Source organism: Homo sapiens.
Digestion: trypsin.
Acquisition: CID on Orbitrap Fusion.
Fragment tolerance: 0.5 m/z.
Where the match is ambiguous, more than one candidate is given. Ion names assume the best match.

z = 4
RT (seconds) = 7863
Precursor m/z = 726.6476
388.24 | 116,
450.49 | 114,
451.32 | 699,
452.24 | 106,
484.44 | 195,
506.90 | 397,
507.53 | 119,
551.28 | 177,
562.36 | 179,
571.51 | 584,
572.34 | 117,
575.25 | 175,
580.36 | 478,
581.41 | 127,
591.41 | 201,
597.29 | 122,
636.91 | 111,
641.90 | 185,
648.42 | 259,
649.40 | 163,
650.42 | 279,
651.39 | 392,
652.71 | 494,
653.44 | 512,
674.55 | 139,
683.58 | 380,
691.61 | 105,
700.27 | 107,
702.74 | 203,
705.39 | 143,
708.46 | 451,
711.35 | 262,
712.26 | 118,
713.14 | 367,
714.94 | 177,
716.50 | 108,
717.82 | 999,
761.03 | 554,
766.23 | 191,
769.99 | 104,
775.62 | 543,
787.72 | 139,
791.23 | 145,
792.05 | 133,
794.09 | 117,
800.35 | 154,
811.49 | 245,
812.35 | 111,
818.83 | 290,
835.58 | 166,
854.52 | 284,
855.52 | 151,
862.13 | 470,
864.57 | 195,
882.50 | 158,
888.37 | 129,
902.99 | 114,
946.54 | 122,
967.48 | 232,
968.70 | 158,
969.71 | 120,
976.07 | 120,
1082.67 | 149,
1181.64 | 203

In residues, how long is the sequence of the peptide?
The peptide is 19 residues long.

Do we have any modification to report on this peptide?
Yes, it bears a TMTpro tag on K17 and a TMTpro tag on K19.

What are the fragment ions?
451.32: y1; 452.24: y1 iso1; 506.90: y3(2+); 562.36: y2-H2O; 571.51: y4(2+); 580.36: y2; 581.41: y2 iso1; 591.41: b10(2+); 597.29: b5; 641.90: b11(2+); 683.58: b12-H2O(2+); 761.03: y7(2+); 800.35: b14(2+); 811.49: y8(2+); 854.52: b7; 855.52: b7 iso1; 862.13: y9(2+); 946.54: b16(2+); 967.48: b8; 1082.67: b9; 1181.64: b10

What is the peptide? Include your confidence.
1) IQEIIEQLDVTTSEYEK[TMTpro]EK[TMTpro] (0.99)

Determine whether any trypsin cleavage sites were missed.
1: after K17.